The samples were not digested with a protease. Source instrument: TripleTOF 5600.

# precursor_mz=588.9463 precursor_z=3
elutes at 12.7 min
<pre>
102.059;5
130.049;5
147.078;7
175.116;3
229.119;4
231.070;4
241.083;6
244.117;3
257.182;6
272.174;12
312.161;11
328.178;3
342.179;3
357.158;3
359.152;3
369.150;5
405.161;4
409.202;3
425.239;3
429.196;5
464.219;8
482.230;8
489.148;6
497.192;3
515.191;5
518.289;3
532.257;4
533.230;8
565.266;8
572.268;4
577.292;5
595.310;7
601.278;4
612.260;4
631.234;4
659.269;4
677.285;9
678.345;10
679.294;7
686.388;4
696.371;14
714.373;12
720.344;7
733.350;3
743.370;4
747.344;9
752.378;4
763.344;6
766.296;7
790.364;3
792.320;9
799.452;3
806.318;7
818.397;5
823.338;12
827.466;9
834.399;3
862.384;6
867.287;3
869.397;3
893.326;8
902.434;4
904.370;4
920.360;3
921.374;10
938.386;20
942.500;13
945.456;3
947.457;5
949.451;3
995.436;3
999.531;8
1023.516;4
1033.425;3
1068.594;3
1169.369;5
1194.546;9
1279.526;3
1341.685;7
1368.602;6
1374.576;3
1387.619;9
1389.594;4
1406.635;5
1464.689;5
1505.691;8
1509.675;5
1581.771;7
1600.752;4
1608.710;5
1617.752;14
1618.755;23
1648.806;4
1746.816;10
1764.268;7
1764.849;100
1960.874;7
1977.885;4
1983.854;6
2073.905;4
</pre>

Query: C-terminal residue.
Glutamine (Q).

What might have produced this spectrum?
LPVDSTTLDGSKSSDDQ (99%)

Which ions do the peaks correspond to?
147.08 -> y1+; 679.29 -> y6+; 766.30 -> y7+; 823.34 -> y8+; 938.39 -> y9+; 425.24 -> b4+; 714.37 -> b7+; 827.47 -> b8+; 942.50 -> b9+; 999.53 -> b10+; 752.38 -> b15++; 1618.76 -> b16+; 130.05 -> y1-NH3+; 806.32 -> y8-NH3+; 920.36 -> y9-H2O+; 921.37 -> y9-NH3+; 1033.43 -> y10-H2O+; 595.31 -> b6-H2O+; 696.37 -> b7-H2O+; 743.37 -> b15-H2O++; 1600.75 -> b16-H2O+; 686.39 -> a7+; 1764.85 -> parent+; 312.16 -> int. PVD; 405.16 -> int. DSTT

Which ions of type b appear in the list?
b4, b7, b8, b9, b10, b15 and b16.

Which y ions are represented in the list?
y1, y6, y7, y8 and y9.

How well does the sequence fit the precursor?
The mass error is +6.2 ppm, as the calculated m/z is 588.9426.

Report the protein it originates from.
Dyslexia-associated protein KIAA0319-like protein (KIAA0319L, Q8IZA0), residues 611 to 627.